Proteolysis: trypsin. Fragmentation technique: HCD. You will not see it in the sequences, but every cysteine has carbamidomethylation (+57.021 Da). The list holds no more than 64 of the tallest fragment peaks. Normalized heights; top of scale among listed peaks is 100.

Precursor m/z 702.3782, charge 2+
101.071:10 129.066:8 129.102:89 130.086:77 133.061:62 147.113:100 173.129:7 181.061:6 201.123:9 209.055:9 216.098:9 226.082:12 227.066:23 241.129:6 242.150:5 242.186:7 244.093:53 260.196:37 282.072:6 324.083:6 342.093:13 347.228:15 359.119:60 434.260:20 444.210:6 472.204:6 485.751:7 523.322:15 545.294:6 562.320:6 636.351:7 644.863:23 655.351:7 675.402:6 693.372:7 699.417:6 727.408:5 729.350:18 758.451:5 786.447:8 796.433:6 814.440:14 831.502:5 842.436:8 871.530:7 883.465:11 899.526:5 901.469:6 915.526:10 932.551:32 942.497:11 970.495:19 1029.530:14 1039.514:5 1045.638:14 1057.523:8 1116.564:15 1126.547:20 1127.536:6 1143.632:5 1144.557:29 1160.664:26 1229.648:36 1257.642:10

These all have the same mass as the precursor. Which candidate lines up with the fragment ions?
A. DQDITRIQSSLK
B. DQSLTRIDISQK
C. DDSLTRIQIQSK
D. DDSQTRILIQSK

A, that is, DQDITRIQSSLK.

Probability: 99%
Matched peaks: y1 (147.113) | y1-H2O (129.102) | y1-NH3 (130.086) | b3 (359.119) | b2 (244.093) | y2 (260.196) | a11 (1229.648) | y8 (932.551) | b10 (1144.557) | y10 (1160.664) | b2-NH3 (227.066) | y11++ (644.863) | y4 (434.260) | b10-H2O (1126.547) | b8 (970.495) | b6 (729.350) | y3 (347.228) | a10 (1116.564) | y9++ (523.322) | a7 (814.440) | y9 (1045.638) | a9 (1029.530) | b3-NH3 (342.093) | b2-H2O (226.082) | a8 (942.497) | y8-NH3 (915.526) | Imm-Q (101.071) | b11 (1257.642) | internal SL (201.123) | a2 (216.098) | b9 (1057.523) | b7 (842.436) | prec-H2O++ (693.372) | y2-H2O (242.186) | b8++ (485.751) | internal SL-CO (173.129) | y11-NH3++ (636.351) | a4 (444.210) | b4 (472.204) | y6 (675.402) | y5-NH3 (545.294) | y5 (562.320) | b10-NH3 (1127.536) | internal IQ (242.150) | y10-NH3 (1143.632) | b9-H2O (1039.514) | y7 (831.502)